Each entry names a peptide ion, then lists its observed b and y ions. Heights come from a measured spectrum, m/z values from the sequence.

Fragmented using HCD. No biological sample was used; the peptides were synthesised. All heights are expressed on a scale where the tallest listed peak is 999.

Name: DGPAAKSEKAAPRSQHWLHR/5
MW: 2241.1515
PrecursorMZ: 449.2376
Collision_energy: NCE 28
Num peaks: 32
156.593 27 y_2²⁺
173.056 324 b_2
175.119 540 y_1
270.108 81 b_3
306.174 432 y_4²⁺
312.178 540 y_2
374.704 54 y_5²⁺
406.220 54 y_9³⁺
425.262 999 y_3
427.230 108 b_13³⁺
429.899 54 y_10³⁺
442.727 54 b_9²⁺
453.578 297 y_11³⁺
482.249 216 y_7²⁺
496.276 189 y_12³⁺
539.290 189 y_13³⁺
540.278 81 b_6
544.613 162 b_16³⁺
560.300 81 y_8²⁺
562.291 108 b_12²⁺
568.301 648 y_14³⁺
608.826 216 y_9²⁺
610.999 243 y_15³⁺
611.341 621 y_4
634.678 297 y_16³⁺
644.344 270 y_10²⁺
658.357 486 y_17³⁺
679.863 351 y_11²⁺
743.911 108 y_12²⁺
747.887 54 b_15²⁺
748.400 54 y_5
851.948 54 y_14²⁺

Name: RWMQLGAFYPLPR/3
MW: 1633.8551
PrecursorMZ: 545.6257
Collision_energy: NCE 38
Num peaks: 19
175.119 100 y_1
241.658 130 y_4²⁺
272.172 210 y_2
301.647 30 b_4²⁺
323.190 20 y_5²⁺
358.189 10 b_5²⁺
385.256 70 y_3
386.700 30 b_6²⁺
474.228 90 b_3
482.309 999 y_4
602.287 240 b_4
645.372 230 y_5
715.371 30 b_5
772.392 210 b_6
792.440 130 y_6
843.429 280 b_7
863.477 50 y_7
920.499 90 y_8
990.498 140 b_8

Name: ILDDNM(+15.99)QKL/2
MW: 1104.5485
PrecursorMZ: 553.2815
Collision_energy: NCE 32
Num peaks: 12
132.102 30 y_1
227.175 240 b_2
260.197 100 y_2
342.202 40 b_3
388.255 70 y_3
496.740 40 y_8²⁺
535.291 60 y_4
649.334 120 y_5
764.361 180 y_6
879.388 999 y_7
974.461 40 b_8
992.472 460 y_8

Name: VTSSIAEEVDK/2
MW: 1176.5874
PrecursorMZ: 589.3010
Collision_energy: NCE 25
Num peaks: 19
147.113 30 y_1
201.123 809 b_2
262.140 80 y_2
288.155 30 b_3
361.208 60 y_3
375.187 60 b_4
402.211 40 y_7²⁺
445.727 10 y_8²⁺
488.271 50 b_5
489.243 70 y_9²⁺
490.251 80 y_4
539.767 90 y_10²⁺
559.309 20 b_6
619.293 140 y_5
690.330 619 y_6
803.415 170 y_7
890.447 230 y_8
977.479 999 y_9
1078.526 210 y_10

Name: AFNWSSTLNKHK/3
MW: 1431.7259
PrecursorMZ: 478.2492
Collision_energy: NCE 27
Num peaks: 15
147.113 60 y_1
219.113 210 b_2
284.172 70 y_2
333.156 50 b_3
412.267 10 y_3
414.240 20 y_7²⁺
457.756 170 y_8²⁺
526.310 40 y_4
550.796 300 y_9²⁺
607.817 999 y_10²⁺
639.394 30 y_5
681.352 190 y_11²⁺
740.441 40 y_6
827.473 90 y_7
914.505 240 y_8

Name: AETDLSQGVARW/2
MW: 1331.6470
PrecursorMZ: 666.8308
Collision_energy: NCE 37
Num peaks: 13
201.087 509 b_2
205.097 30 y_1
302.135 50 b_3
361.198 80 y_2
417.162 120 b_4
432.235 190 y_3
531.304 70 y_4
588.325 490 y_5
716.384 320 y_6
803.416 999 y_7
916.500 380 y_8
1031.527 300 y_9
1132.575 360 y_10

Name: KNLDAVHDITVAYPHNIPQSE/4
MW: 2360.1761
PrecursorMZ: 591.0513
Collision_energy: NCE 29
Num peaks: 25
148.060 703 y_1
235.092 938 y_2
389.714 112 b_7²⁺
447.227 550 b_8²⁺
460.204 143 y_4
471.256 41 b_4
503.769 245 b_9²⁺
542.293 31 b_5
554.293 387 b_10²⁺
558.958 214 b_15³⁺
596.972 999 b_16³⁺
603.828 204 b_11²⁺
634.667 968 b_17³⁺
639.346 387 b_12²⁺
641.362 133 b_6
667.018 92 b_18³⁺
709.704 92 b_19³⁺
720.878 133 b_13²⁺
769.404 31 b_14²⁺
778.421 41 b_7
837.934 61 b_15²⁺
893.448 51 b_8
894.955 163 b_16²⁺
921.442 51 y_8
951.497 255 b_17²⁺

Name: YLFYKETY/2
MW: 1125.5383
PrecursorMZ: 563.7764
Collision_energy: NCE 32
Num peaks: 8
182.081 999 y_1
277.155 639 b_2
424.223 140 b_3
540.266 769 y_4
703.330 519 y_5
850.398 739 y_6
945.472 240 b_7
963.482 130 y_7

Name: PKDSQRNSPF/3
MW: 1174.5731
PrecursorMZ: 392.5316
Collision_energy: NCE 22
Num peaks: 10
166.086 80 y_1
226.155 20 b_2
263.139 180 y_2
350.171 20 y_3
356.690 20 b_6²⁺
413.712 50 b_7²⁺
457.228 999 b_8²⁺
505.754 240 b_9²⁺
539.767 30 y_9²⁺
620.315 10 y_5